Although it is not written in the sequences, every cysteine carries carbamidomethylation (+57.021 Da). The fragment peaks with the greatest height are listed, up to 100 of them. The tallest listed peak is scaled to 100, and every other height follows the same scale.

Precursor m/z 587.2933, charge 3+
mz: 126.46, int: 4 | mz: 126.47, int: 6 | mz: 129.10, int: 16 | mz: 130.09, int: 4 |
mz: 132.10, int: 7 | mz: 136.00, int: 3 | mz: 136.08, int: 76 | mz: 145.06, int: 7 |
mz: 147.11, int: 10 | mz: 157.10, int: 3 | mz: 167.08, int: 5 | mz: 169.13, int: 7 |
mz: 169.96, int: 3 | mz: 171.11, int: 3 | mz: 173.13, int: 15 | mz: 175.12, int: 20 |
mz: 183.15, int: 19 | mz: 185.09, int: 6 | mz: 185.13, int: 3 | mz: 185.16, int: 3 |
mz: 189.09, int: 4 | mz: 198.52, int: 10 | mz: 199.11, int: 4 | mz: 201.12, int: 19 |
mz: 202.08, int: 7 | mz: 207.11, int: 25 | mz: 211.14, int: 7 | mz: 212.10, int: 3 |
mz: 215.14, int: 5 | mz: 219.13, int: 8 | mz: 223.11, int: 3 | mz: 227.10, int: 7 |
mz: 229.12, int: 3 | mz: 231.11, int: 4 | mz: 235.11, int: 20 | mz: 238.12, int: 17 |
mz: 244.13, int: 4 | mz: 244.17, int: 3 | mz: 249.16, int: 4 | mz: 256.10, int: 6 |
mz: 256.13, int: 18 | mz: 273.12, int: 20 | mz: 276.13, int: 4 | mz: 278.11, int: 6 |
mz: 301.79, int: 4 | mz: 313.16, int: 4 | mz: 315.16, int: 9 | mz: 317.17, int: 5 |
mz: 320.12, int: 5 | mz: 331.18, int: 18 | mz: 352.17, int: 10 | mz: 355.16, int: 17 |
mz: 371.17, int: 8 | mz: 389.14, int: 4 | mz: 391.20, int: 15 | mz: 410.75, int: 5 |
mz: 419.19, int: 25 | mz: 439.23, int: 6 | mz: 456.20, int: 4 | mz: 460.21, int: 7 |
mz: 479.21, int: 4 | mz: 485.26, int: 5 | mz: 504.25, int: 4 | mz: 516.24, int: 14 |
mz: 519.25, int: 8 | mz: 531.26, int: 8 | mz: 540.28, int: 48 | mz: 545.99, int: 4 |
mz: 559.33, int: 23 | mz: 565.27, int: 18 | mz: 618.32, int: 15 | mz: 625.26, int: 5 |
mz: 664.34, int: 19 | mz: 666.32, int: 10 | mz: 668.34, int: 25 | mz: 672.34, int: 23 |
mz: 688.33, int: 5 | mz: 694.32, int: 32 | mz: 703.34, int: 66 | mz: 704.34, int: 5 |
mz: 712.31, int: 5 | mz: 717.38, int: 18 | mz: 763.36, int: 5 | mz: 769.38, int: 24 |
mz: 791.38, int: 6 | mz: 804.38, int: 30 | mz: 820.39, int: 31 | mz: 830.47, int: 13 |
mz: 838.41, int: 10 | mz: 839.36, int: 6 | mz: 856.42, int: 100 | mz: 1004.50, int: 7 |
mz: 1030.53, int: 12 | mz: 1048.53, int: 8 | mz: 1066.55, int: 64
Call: AGFPSAYPISTQTYTR
Confidence: firm
PTMs: none; Chemical formula: C80H118N20O25; Calculated mass: 1758.8577 Da; Precursor mass error: +0.2 ppm; Share of listed intensity explained: 40%; Cleavages seen: 10 of 15; Protein: Adenylosuccinate lyase (SMACR_05360, A0A8S8ZNG2); Location: 209-224; Protein's organism: Sordaria macrospora; Neutral mass: 1758.858 Da; Order not fixed by the main ion series: A1-F3, P4-A6, Y14-T15
Peak assignments: {"y7+": 856.42, "Y immonium": 136.08, "y9+": 1066.55, "y4+": 540.28, "b7+": 694.32, "y5+": 668.34, "internal PSAY": 419.19, "y6+": 769.38, "y1+": 175.12, "internal PSA": 256.13, "internal PSA-H2O": 238.12, "internal PSAYP": 516.24, "y7-H2O+": 838.41, "a7+": 666.32, "b6+": 531.26, "y3+": 439.23, "y8++": 485.26, "b3+": 276.13}

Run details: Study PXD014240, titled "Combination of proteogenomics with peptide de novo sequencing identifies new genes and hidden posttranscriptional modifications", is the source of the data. Sampled organism(s): Sordaria macrospora. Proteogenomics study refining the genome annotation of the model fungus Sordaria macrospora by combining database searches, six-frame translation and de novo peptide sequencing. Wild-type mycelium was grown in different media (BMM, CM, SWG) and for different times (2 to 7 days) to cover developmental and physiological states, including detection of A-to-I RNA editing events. Digestion: trypsin.